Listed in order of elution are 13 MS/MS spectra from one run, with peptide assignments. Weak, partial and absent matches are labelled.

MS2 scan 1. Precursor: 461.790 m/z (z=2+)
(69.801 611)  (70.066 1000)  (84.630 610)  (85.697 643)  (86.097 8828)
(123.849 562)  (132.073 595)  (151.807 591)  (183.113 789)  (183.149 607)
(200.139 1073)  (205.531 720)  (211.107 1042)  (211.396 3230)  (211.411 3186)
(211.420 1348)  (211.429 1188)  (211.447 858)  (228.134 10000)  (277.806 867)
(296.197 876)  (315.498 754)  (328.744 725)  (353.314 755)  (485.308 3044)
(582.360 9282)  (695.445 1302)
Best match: LNLPPIAGK
Certainty: 0.90
Elemental formula: C43H75N11O11
Monoisotopic mass: 921.5648 Da
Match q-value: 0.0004
Peak annotations: 70.07 = imm P, 86.10 = imm L/I, 200.14 = a2, 211.11 = b2-NH3, 228.13 = b2, 485.31 = y5, 582.36 = y6, 695.45 = y7

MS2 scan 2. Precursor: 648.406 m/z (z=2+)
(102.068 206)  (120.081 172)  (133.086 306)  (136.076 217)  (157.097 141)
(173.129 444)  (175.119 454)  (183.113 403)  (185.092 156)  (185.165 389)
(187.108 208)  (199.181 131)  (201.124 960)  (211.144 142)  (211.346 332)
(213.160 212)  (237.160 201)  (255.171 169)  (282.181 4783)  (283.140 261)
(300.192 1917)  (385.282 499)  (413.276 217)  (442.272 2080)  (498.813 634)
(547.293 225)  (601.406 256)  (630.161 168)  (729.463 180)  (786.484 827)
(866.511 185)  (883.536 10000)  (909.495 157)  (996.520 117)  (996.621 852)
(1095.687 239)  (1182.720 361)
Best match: ISVLPGQTLVLR
Certainty: 0.99
Elemental formula: C59H106N16O16
Monoisotopic mass: 1294.7973 Da
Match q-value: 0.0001
Peak annotations: 173.13 = a2, 175.12 = y1, 183.11 = b2-H2O, 185.17 = internal VL-CO, 187.11 = internal SV, 201.12 = b2, 211.14 = internal LP, 213.16 = internal VL, 282.18 = b3-H2O, 283.14 = internal PGQ, 300.19 = b3, 385.28 = a4, 413.28 = b4, 442.27 = y8++, 498.81 = y9++, 601.41 = y5, 729.46 = y6, 786.48 = y7, 866.51 = y8-NH3, 883.54 = y8, 996.62 = y9, 1095.69 = y10, 1182.72 = y11

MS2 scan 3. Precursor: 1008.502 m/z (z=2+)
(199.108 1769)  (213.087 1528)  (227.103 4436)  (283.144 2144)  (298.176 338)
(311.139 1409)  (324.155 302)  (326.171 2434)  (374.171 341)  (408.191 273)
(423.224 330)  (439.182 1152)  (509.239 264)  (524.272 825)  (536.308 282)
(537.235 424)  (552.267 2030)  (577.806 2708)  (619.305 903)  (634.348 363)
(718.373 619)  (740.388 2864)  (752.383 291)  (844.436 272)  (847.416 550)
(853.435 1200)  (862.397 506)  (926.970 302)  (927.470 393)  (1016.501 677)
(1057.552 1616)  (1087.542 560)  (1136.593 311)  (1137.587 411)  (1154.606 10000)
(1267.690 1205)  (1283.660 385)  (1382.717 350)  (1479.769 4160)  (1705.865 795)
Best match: YFPEPDLPPLEVSEQQK
Certainty: 0.99
Elemental formula: C93H138N20O30
Monoisotopic mass: 2014.9888 Da
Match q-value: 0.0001
Peak annotations: 199.11 = internal PE-CO, 213.09 = internal PD, 227.10 = internal PE, 283.14 = a2, 311.14 = b2, 324.16 = internal PEP, 326.17 = internal PDL, 374.17 = internal FPE, 408.19 = b3, 423.22 = internal PDLP, 439.18 = internal PEPD, 509.24 = a4, 536.31 = internal PPLEV, 537.24 = b4, 552.27 = internal PEPDL, 577.81 = y10++, 619.31 = y5, 634.35 = y11++, 718.37 = y6, 740.39 = y13++, 844.44 = y15-H2O++, 847.42 = y7, 853.44 = y15++, 862.40 = b7, 926.97 = y16++, 927.47 = y16++ isotope, 1057.55 = y9, 1136.59 = y10-H2O, 1137.59 = y10-NH3, 1154.61 = y10, 1267.69 = y11, 1382.72 = y12, 1479.77 = y13, 1705.87 = y15

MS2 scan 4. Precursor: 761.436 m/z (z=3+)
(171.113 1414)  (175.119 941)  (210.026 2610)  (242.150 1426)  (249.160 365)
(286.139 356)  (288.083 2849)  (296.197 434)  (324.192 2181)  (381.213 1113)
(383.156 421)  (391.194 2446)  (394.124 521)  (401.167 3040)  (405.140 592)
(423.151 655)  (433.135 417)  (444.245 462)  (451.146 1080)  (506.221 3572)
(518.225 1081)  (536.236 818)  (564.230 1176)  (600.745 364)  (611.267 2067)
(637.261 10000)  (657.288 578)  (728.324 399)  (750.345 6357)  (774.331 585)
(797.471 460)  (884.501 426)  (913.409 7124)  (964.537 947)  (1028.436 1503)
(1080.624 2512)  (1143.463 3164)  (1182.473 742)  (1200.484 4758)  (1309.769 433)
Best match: GLALGAVDYITKPVSPPILMAR
Certainty: 0.90
Elemental formula: C105H176N26O28S
Monoisotopic mass: 2281.2868 Da
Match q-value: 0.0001
Peak annotations: 171.11 = b2, 175.12 = y1, 242.15 = b3, 797.47 = y7, 884.50 = y8, 964.54 = y18++, 1080.62 = y10, 1309.77 = y12

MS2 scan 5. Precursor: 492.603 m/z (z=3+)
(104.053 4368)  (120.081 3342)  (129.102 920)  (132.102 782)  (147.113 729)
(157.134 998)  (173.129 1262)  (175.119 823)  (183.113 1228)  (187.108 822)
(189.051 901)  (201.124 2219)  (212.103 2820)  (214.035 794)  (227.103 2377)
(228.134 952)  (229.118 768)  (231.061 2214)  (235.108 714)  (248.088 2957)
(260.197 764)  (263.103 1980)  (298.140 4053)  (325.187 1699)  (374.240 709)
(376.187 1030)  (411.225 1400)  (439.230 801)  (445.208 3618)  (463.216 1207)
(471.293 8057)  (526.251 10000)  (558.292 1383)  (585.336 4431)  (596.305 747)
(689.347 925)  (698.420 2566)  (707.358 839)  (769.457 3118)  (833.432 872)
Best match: FDISIMALNPNLK
Certainty: 0.99
Elemental formula: C67H110N16O19S
Monoisotopic mass: 1474.7854 Da
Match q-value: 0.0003
Peak annotations: 104.05 = imm M, 120.08 = imm F, 129.10 = y1-H2O, 147.11 = y1, 173.13 = internal IS-CO, 183.11 = internal IS-H2O, 201.12 = internal IS, 212.10 = internal NP, 228.13 = internal LN, 229.12 = internal DI, 235.11 = a2, 260.20 = y2, 263.10 = b2, 325.19 = internal LNP, 374.24 = y3, 376.19 = b3, 439.23 = internal LNPN, 445.21 = b4-H2O, 463.22 = b4, 471.29 = y4, 558.29 = b5-H2O, 585.34 = y5, 698.42 = y6, 769.46 = y7

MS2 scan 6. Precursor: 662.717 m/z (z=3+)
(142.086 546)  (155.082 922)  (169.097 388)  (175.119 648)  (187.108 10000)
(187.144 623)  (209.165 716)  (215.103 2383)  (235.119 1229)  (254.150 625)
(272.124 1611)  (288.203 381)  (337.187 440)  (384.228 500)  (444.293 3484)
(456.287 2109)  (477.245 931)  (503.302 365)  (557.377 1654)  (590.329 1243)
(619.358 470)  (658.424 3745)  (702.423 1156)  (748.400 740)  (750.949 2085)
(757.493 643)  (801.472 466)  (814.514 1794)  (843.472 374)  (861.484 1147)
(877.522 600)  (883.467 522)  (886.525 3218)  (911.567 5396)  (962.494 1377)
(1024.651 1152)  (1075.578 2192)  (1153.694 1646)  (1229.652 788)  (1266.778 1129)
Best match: DVGLTPHLELPGVTIGVIR
Certainty: 0.99
Elemental formula: C90H152N24O26
Monoisotopic mass: 1985.1310 Da
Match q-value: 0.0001
Peak annotations: 155.08 = internal PG, 175.12 = y1, 187.11 = a2, 215.10 = b2, 235.12 = internal PH, 254.15 = internal PGV, 272.12 = b3, 288.20 = y2, 444.29 = y4, 456.29 = y9++, 477.25 = internal PHLE, 557.38 = y5, 590.33 = internal PHLEL, 658.42 = y6, 702.42 = y13++, 750.95 = y14++, 757.49 = y7, 801.47 = y15++, 814.51 = y8, 877.52 = y17-H2O++, 886.53 = y17++, 911.57 = y9, 962.49 = b9, 1024.65 = y10, 1075.58 = b10, 1153.69 = y11, 1229.65 = b12, 1266.78 = y12

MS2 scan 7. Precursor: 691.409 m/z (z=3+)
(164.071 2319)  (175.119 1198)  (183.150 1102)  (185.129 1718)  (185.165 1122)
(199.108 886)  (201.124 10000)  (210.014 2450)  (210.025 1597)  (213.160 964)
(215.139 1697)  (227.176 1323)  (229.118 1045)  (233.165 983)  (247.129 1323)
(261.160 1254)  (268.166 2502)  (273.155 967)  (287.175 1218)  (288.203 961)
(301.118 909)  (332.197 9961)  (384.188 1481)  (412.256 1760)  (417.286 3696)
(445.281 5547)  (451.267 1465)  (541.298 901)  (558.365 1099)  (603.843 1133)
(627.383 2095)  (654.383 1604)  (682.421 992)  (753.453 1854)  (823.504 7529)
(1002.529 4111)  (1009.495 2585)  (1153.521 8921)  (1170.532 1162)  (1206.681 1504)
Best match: LAVEQIVIPTGQPVELLPR
Certainty: 0.90
Elemental formula: C95H162N24O27
Monoisotopic mass: 2071.2041 Da
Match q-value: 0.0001
Peak annotations: 175.12 = y1, 185.13 = b2, 384.19 = internal PTGQ, 412.26 = y7++, 541.30 = b5, 603.84 = y11++, 627.38 = y5, 654.38 = b6, 753.45 = b7, 823.50 = y7, 1206.68 = y11

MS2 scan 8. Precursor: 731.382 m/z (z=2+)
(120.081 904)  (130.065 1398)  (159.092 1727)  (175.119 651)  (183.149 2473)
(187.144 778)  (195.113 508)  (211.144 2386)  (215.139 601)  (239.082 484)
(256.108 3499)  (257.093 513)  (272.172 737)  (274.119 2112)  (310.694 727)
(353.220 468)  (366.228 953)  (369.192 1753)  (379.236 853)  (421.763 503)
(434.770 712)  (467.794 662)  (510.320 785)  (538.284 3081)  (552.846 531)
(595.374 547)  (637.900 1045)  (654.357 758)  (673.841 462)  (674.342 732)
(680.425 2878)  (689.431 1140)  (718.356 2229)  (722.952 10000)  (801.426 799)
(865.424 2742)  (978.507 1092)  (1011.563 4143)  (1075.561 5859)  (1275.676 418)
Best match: WSLPLFGEM(+15.99)LPR
Certainty: 0.99
Elemental formula: C69H104N16O17S
Monoisotopic mass: 1460.7486 Da
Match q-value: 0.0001
Peak annotations: 120.08 = imm F, 159.09 = imm W, 175.12 = y1, 183.15 = internal LP-CO, 211.14 = internal LP, 256.11 = b2-H2O, 272.17 = y2, 274.12 = b2, 369.19 = b3-H2O, 538.28 = y9++, 654.36 = y6-CH4SO, 718.36 = y6, 801.43 = b7, 865.42 = y7, 978.51 = y8, 1011.56 = y9-CH4SO, 1075.56 = y9, 1275.68 = y11

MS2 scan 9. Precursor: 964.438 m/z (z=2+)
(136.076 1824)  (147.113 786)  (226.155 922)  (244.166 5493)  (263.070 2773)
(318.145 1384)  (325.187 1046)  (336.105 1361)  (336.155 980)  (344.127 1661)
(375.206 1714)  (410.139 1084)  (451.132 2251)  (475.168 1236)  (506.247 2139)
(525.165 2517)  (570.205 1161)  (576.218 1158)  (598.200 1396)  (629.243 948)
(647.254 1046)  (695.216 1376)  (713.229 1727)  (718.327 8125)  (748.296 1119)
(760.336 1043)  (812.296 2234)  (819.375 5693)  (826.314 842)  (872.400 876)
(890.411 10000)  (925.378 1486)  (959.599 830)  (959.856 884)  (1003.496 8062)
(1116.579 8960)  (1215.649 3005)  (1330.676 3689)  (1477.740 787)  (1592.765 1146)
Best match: GMM(+15.99)DFDVLIATPDMMPK
Certainty: 0.75
Other possibilities: GM(+15.99)MDFDVLIATPDMMPK, 0.25
The doubt is over which residue is modified.
Peak annotations (top candidate): 147.11 = y1, 226.16 = y2-H2O, 244.17 = y2, 263.07 = internal M(+15.99)D, 336.11 = b3, 344.13 = internal PDM, 375.21 = y3, 410.14 = internal M(+15.99)DF, 451.13 = b4, 475.17 = internal PDMM, 506.25 = y4, 525.17 = internal M(+15.99)DFD, 570.21 = a5, 598.20 = b5, 695.22 = b6-H2O, 713.23 = b6, 718.33 = y6, 748.30 = b7-CH4SO, 812.30 = b7, 819.38 = y7, 872.40 = y8-H2O, 890.41 = y8, 925.38 = b8, 1003.50 = y9, 1116.58 = y10, 1215.65 = y11, 1330.68 = y12, 1477.74 = y13, 1592.77 = y14

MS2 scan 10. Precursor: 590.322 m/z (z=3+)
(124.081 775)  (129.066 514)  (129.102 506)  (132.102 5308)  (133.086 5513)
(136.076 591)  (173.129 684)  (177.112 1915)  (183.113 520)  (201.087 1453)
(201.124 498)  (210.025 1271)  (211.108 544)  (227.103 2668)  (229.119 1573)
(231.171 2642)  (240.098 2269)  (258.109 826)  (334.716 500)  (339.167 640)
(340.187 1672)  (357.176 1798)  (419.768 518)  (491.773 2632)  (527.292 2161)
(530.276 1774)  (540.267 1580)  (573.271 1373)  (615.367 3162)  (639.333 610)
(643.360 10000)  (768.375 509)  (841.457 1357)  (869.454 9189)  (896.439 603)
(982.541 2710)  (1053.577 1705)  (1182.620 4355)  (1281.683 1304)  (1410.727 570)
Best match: LREMIPEIAEVEQVL
Certainty: 0.99
Elemental formula: C78H133N19O25S
Monoisotopic mass: 1767.9441 Da
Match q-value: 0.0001
Peak annotations: 132.10 = y1, 201.09 = internal AE, 201.12 = internal EV-CO, 211.11 = internal EV-H2O, 227.10 = internal PE, 229.12 = internal EV, 231.17 = y2, 240.10 = internal EQ-H2O, 258.11 = internal EQ, 339.17 = internal VEQ-H2O, 340.19 = internal IPE, 357.18 = internal VEQ, 491.77 = b8++, 527.29 = b9++, 530.28 = b4, 540.27 = internal PEIAE, 615.37 = a5, 639.33 = internal PEIAEV, 643.36 = b5, 841.46 = a7, 869.45 = b7, 982.54 = b8, 1053.58 = b9, 1182.62 = b10, 1281.68 = b11, 1410.73 = b12

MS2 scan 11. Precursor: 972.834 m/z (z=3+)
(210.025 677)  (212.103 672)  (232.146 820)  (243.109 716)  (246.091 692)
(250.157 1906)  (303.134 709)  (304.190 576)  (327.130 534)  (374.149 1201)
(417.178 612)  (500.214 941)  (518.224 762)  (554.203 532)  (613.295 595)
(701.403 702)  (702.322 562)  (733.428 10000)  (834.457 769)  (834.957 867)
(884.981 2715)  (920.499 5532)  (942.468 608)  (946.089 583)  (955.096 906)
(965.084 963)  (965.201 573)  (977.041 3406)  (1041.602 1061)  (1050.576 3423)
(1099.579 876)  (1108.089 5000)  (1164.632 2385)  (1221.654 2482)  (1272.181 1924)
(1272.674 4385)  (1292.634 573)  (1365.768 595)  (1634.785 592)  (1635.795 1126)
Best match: MNQTNLDFLATSDPALAAIIDRELQR
Certainty: 0.90
Elemental formula: C125H206N36O42S
Monoisotopic mass: 2915.4811 Da
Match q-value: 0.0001
Peak annotations: 243.11 = internal NQ, 246.09 = b2, 374.15 = b3, 701.40 = y5, 702.32 = b6, 733.43 = y13++, 834.46 = y15++, 834.96 = y15++ isotope, 884.98 = y16++, 920.50 = y17++, 977.04 = y18++, 1050.58 = y19++, 1099.58 = y20-NH3++, 1108.09 = y20++, 1164.63 = y21++, 1221.65 = y22++, 1272.18 = y23++, 1272.67 = y23++ isotope

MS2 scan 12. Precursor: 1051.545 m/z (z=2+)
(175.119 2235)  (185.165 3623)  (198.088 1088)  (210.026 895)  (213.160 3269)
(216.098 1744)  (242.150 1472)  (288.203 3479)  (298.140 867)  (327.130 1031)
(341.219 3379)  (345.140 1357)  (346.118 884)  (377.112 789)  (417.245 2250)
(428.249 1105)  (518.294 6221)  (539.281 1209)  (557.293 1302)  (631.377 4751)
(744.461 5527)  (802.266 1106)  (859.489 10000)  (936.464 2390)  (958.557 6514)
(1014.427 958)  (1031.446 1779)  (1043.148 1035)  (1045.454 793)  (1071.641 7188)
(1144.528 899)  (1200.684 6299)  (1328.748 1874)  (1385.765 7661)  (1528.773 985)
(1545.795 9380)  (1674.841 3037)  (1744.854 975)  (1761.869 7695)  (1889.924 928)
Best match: VLQSEC(+57.02)GQELVDLLTELR
Certainty: 0.99
Elemental formula: C89H152N24O32S
Monoisotopic mass: 2101.0725 Da
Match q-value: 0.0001
Peak annotations: 175.12 = y1, 185.17 = a2, 198.09 = internal QS-H2O, 213.16 = b2, 216.10 = internal QS, 242.15 = internal LQ, 288.20 = y2, 327.13 = internal QSE-H2O, 341.22 = b3, 345.14 = internal QSE, 346.12 = internal C(+57.02)GQ, 377.11 = internal SEC(+57.02), 417.25 = y3, 428.25 = b4, 518.29 = y4, 539.28 = b5-H2O, 557.29 = b5, 631.38 = y5, 744.46 = y6, 859.49 = y7, 936.46 = y16-H2O++, 958.56 = y8, 1014.43 = b9-NH3, 1031.45 = b9, 1071.64 = y9, 1144.53 = b10, 1200.68 = y10, 1328.75 = y11, 1385.77 = y12, 1528.77 = y13-NH3, 1545.80 = y13, 1674.84 = y14, 1744.85 = y15-NH3, 1761.87 = y15, 1889.92 = y16

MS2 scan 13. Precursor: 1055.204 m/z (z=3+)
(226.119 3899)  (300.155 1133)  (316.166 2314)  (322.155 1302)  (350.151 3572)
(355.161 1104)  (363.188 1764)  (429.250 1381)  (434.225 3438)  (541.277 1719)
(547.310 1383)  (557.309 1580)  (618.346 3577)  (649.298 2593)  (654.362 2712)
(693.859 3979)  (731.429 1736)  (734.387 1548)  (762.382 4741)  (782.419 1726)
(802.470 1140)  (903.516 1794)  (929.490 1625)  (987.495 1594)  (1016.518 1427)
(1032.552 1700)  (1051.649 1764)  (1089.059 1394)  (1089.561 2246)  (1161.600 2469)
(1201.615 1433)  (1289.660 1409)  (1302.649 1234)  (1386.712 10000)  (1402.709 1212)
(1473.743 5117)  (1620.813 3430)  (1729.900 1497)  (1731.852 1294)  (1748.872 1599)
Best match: YWVEALPQPFAIQFSPQEETAIAIASEK
Certainty: 0.99
Elemental formula: C148H219N33O44
Monoisotopic mass: 3162.5914 Da
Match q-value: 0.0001
Peak annotations: 226.12 = internal PQ, 300.16 = internal VEA, 316.17 = internal PFA, 322.16 = a2, 350.15 = b2, 355.16 = internal PQE, 363.19 = y3, 429.25 = internal PFAI, 434.23 = y4, 541.28 = internal PQPFA, 547.31 = y5, 557.31 = internal PFAIQ, 618.35 = y6, 649.30 = b5, 654.36 = internal PQPFAI, 693.86 = y13++, 731.43 = y7, 734.39 = a6, 762.38 = b6, 802.47 = y8, 903.52 = y9, 987.50 = b8, 1032.55 = y10, 1089.06 = y20++, 1089.56 = y20++ isotope, 1161.60 = y11, 1201.62 = y22++, 1289.66 = y12, 1302.65 = b11, 1386.71 = y13, 1473.74 = y14, 1620.81 = y15, 1731.85 = y16-NH3, 1748.87 = y16

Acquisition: Species: Synechocystis sp. PCC 6803 substr. GT-I. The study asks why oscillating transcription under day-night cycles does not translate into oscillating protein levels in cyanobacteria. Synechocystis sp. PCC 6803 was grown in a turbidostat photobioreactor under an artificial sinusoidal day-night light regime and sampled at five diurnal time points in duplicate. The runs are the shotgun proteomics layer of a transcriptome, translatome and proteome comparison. Recorded for this sample: strain: PCC 6803 substrain GT-I; material: cells; medium: BG-11; setting: turbidostat photobioreactor, artificial day-night light regime, 7% CO2. The digesting enzyme was trypsin. Recorded with HCD fragmentation (instrument: Q Exactive HF).